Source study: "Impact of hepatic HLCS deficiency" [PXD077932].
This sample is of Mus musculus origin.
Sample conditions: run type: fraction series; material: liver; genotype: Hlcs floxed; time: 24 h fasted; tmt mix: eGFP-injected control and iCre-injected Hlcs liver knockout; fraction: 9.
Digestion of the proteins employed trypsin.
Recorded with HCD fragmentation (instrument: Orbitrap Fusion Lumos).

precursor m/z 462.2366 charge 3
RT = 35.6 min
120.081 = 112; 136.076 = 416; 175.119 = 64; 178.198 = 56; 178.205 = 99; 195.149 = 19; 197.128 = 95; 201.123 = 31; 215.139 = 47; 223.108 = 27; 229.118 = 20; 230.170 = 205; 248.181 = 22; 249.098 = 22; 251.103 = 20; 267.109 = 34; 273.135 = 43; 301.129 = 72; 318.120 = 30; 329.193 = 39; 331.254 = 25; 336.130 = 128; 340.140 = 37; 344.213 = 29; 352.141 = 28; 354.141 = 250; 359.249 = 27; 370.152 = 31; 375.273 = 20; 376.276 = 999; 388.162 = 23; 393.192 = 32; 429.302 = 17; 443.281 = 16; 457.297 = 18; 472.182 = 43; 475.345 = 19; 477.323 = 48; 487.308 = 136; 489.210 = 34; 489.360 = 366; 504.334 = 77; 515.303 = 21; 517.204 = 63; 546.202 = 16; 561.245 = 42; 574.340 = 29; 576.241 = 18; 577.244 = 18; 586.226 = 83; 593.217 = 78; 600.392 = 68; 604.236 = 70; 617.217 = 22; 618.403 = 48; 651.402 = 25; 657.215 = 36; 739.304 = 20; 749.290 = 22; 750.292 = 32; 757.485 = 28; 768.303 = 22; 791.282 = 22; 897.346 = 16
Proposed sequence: SEHYSYELK(+229.16)
Estimated confidence: almost certain
Mods: a TMT 6/10/11-plex tag on K9
Theoretical neutral mass: 1383.6873 Da
Backbone bonds with an ion: 6 of 8
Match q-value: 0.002
Taxon: Mus musculus
Measured neutral mass: 1383.688 Da
Stretches of unproven order: S1-H3
Explained peaks: imm Y at 136.076; int(YS-28) at 223.108; tag ion at 230.170; int(EH-18) at 249.098; int(YS) at 251.103; int(EH) at 267.109; int(HY-28) at 273.135; int(HY) at 301.129; b3-18 at 336.130; b3 at 354.141; y1-17 at 359.249; int(HYS-18) at 370.152; y1 at 376.276; int(HYS) at 388.162; a4 at 489.210; y2 at 489.360; b4 at 517.204; a5 at 576.241; b5-18 at 586.226; y3-18 at 600.392; b5 at 604.236; y3 at 618.403; b6-18 at 749.290